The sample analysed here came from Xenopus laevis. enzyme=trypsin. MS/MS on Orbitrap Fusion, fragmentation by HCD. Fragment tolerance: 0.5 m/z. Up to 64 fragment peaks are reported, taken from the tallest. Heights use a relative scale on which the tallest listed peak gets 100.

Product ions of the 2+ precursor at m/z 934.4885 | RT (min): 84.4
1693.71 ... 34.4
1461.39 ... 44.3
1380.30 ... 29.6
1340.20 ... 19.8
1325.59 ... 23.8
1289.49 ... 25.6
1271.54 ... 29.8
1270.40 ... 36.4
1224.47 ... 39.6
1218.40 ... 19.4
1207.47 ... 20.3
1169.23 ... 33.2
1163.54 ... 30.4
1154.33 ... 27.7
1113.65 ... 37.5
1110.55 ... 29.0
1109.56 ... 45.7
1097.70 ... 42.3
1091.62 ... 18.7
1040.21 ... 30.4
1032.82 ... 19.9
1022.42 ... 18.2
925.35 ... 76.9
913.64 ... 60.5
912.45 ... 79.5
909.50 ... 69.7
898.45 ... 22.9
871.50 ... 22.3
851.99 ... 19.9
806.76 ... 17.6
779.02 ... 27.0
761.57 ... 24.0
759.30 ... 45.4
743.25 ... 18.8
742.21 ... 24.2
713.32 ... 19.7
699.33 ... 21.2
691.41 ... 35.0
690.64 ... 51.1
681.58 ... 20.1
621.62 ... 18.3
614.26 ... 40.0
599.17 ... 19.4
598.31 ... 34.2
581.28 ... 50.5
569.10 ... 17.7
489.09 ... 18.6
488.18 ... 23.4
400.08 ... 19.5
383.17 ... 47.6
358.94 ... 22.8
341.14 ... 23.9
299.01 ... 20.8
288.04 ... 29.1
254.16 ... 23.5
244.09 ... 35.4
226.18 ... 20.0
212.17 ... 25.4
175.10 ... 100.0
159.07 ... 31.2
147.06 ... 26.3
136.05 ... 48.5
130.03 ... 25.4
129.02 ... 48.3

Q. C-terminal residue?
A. Residue: arginine (R).

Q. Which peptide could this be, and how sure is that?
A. (+42.01)-MNAERDLSPLTPNIVR (99%)

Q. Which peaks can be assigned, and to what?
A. 175.10 (y1), 925.35 (parent-H2O^2), 909.50 (y8), 690.64 (y12^2), 1109.56 (y10), 759.30 (b6), 1224.47 (y11), 1270.40 (b11), 1693.71 (b15), 598.31 (y5), 1169.23 (b10), 1271.54 (b11 M+1), 288.04 (b2), 1110.55 (y10 M+1), 742.21 (b6-NH3), 341.14 (b3-H2O), 488.18 (b4), 358.94 (b3), 699.33 (y6), 1207.47 (y11-NH3), 1091.62 (y10-H2O)